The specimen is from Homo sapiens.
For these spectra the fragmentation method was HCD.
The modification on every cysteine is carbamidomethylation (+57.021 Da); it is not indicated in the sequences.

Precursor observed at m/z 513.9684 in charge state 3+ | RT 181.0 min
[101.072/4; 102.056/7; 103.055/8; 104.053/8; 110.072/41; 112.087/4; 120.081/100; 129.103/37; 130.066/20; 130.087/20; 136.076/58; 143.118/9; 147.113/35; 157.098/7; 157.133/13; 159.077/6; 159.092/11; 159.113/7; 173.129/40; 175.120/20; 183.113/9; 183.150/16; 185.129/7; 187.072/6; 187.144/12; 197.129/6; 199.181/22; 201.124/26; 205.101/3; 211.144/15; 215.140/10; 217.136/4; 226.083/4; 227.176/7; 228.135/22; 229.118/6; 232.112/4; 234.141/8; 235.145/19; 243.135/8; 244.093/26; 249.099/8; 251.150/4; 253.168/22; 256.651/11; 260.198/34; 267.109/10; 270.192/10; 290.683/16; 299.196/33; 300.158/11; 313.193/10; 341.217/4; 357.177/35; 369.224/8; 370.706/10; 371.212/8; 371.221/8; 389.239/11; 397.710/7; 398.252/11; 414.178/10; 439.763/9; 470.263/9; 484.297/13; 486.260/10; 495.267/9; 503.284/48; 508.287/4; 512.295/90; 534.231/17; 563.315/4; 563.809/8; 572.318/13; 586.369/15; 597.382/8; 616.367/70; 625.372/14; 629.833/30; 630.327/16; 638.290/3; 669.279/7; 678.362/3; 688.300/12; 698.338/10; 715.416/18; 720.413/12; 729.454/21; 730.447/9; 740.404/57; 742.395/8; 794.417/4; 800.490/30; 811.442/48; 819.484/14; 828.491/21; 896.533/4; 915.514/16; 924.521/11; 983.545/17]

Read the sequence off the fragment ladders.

Taking the precursor at m/z 513.9684 with its charge of 3+, we get a neutral mass of 1538.883 Da.

y ions: C-terminus first, starting mass water plus a proton (19.018):
y1 147.113: +128.095 = K
y2 260.198: +113.085 = L/I
y3 389.239: +129.041 = perhaps E
y4 503.284: +114.045 = N
y5 616.367: +113.083 = L/I
y6 729.454: +113.087 = L/I
y7 800.490: +71.036 = A
y8 915.514: +115.024 = D
Spacing between the final y ion and MH+: 624.38 = unidentified residues

b series, N-terminal end first, starting from the mass of a proton (1.007):
b2 270.192: +269.185 = possibly L/I + R (order not shown)
b3 398.252: +128.060 = Q
b4 512.295: +114.043 = N
b5 625.372: +113.077 = L/I
b6 740.404: +115.032 = D
b7 811.442: +71.038 = A
b8 924.521: +113.079 = L/I

Putting the steps together: <gap 269.185>QNLDALLN<gap 129.041>LK. This is not a full sequence. Leu and Ile weigh the same, so both are written L.

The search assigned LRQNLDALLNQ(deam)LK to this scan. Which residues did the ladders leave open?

The gap of 269.185 is LR, calculated 269.185.
The gap of 129.041 is Q(deam), calculated 129.043.
Whole peptide: calculated 1538.878 Da, measured 1538.883.

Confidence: very likely
Peak labels: b4 (512.295); y5 (616.367); b6 (740.404); y4 (503.284); b7 (811.442); y1-H2O (129.103); internal LNQ(deam) (357.177); y1 (147.113); y2 (260.198); y7 (800.490); b2-NH3 (253.168); y6 (729.454); y1-NH3 (130.087); y8 (915.514); b5 (625.372); a4 (484.297); b3 (398.252); b8 (924.521); internal LDA (300.158); y3 (389.239); b4^2 (256.651); b6^2 (370.706); b2 (270.192); y4-NH3 (486.260); b5^2 (313.193); b4-NH3 (495.267); internal LLNQ(deam) (470.263); a5 (597.382); b7-NH3^2 (397.710); imm(Q) (101.072); imm(R-NH3) (112.087); precursor-NH3^3 (508.287); internal LLN (341.217); b7-NH3 (794.417); a8 (896.533); y10-NH3^2 (563.315)